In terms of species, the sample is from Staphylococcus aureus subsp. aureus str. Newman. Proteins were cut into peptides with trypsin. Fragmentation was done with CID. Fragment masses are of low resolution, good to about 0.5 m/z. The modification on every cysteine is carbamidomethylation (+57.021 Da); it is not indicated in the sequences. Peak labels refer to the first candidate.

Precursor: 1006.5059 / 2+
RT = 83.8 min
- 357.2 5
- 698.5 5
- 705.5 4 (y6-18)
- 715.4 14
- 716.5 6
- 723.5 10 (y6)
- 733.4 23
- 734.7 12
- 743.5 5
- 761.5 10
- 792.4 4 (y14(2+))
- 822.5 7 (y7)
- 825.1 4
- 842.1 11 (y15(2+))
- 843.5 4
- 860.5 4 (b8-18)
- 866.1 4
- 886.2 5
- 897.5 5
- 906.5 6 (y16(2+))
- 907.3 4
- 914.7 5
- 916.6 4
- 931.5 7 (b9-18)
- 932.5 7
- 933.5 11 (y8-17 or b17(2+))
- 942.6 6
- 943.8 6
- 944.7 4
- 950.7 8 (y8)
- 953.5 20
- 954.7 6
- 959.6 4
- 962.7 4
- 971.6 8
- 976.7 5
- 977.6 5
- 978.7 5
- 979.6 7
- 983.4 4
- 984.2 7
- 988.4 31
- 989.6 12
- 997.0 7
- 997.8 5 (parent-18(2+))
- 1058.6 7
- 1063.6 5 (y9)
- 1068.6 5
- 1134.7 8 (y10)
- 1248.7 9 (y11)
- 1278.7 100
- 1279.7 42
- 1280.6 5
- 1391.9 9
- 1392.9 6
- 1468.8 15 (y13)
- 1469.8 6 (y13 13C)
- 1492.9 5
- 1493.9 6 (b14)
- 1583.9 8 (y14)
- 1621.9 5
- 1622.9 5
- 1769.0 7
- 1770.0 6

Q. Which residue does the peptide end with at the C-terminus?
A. Lysine, K.

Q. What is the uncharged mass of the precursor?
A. It comes to 2010.997 Da, via (m/z − 1.00728) × 2.

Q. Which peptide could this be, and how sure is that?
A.
#1 TVEVDGYNAIQVGFEDKK, high, 99%

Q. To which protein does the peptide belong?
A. Large ribosomal subunit protein uL3 (rplC, A6QJ92), residues 40 to 57.